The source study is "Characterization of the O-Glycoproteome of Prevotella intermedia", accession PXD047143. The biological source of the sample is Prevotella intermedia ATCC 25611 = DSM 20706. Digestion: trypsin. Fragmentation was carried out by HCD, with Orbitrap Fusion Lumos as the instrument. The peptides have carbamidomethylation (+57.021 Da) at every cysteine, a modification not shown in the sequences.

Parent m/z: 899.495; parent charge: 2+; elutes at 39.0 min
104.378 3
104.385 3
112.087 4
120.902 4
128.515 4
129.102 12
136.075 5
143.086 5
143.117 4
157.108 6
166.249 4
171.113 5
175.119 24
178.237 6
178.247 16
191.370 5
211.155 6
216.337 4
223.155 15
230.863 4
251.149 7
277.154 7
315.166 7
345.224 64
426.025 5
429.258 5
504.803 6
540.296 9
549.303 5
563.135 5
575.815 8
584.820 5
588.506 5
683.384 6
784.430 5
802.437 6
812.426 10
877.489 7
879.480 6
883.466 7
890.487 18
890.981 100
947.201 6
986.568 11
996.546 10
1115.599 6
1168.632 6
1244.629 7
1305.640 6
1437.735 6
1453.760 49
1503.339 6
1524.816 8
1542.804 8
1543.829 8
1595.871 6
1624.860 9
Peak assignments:
mz,ion
175.119,y1
345.224,y3
802.437,y8
986.568,y10
1115.599,y11
1244.629,y12
1542.804,y15
683.384,b6
812.426,b7
883.466,b8
996.546,b9
549.303,b10++
1168.632,b11
584.820,b11++
1453.760,b14
1524.816,b15
157.108,y1-H2O
784.430,y8-H2O
1624.860,y16-NH3
540.296,b10-H2O++
575.815,b11-H2O++
890.487,parent-H2O++
890.981,parent-NH3++
143.117,int. IG-CO
171.113,int. IG
112.087,imm R-NH3
Interpretation: RVIGQEEAITAVADAVR 0.99
PTMs: none | Molecular formula: C76H132N24O26 | Calculated monoisotopic mass: 1796.9745 Da | Cleavages seen: 11 of 16 | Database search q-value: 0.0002 | From protein: Chaperone protein ClpB (clpB, A0A2G9IGD8) | Location: 567-583 | Precursor neutral mass: 1796.975 Da